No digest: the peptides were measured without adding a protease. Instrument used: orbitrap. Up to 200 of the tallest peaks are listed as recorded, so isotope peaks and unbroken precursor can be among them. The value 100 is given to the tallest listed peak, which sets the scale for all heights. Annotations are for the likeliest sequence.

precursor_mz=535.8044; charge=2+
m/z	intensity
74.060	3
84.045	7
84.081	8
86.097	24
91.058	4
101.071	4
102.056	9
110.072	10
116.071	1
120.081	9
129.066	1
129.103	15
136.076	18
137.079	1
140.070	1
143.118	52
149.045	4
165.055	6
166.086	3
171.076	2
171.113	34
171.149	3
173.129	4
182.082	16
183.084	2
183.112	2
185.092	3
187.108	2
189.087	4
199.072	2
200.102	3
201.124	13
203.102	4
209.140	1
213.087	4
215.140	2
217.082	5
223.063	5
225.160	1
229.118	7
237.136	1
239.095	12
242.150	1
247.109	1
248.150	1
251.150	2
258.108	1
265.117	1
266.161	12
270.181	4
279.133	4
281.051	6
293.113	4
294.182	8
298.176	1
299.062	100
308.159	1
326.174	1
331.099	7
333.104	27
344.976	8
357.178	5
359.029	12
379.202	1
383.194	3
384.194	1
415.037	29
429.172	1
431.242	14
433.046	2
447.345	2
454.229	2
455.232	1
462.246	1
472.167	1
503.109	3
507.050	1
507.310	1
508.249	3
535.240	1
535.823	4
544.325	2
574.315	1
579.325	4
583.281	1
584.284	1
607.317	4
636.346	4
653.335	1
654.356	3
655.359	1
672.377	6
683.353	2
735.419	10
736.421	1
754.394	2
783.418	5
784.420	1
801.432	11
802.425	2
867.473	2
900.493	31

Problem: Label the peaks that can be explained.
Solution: y_1+ = 166.086, y_2+ = 294.182, y_3+ = 431.242, y_4+ = 544.325, y_5+ = 672.377, y_6+ = 801.432, y_7+ = 900.493, b_2+ = 171.113, b_3+ = 270.181, y_6-H2O+ = 783.418, a_2+ = 143.118, int VEQ = 357.178, int EQIH = 508.249, imm E-H2O = 84.045, imm K-NH3 = 84.081, imm L/I = 86.097, imm Q = 101.071, imm E = 102.056, imm H = 110.072, imm F = 120.081, y_6-H2O+ M+1 = 784.420

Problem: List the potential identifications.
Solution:
1. AVVEQIHKF | 99%

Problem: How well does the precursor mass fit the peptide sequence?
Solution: The deviation from the calculated m/z of 535.8033 is +2.1 ppm.

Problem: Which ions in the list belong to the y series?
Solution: y1, y2, y3, y4, y5, y6 and y7.

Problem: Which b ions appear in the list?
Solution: b2 and b3.

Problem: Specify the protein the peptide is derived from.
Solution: Phosphatidylinositol 3-kinase catalytic subunit type 3 (PIK3C3, Q8NEB9), residues 873 to 881.